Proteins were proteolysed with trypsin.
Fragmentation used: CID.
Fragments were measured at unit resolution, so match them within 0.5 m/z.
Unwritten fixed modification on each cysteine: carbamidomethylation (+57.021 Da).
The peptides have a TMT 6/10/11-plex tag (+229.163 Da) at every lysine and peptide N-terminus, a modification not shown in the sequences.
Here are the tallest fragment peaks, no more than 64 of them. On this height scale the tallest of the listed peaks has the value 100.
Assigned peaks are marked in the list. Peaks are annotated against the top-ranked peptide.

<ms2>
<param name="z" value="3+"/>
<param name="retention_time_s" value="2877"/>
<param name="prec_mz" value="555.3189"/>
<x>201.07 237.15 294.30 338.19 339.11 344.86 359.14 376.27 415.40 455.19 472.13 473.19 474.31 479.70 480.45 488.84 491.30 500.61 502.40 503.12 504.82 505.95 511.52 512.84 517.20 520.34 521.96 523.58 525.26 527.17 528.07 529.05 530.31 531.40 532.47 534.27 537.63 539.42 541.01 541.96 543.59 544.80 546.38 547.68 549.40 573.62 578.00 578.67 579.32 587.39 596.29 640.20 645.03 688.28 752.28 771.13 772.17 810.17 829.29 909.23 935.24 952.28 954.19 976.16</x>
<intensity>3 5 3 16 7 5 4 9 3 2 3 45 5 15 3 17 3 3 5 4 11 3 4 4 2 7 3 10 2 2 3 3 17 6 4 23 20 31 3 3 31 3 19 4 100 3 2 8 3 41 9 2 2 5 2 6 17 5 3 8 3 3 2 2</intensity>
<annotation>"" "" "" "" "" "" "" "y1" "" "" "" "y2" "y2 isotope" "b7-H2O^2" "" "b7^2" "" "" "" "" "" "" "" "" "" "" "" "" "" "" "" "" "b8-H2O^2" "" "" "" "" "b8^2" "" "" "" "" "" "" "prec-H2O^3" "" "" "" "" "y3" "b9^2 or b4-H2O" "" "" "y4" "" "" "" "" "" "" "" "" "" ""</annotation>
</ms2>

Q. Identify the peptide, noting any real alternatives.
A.
* ISSPNTFTNPK, probability 99%

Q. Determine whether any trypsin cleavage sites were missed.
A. No missed cleavages.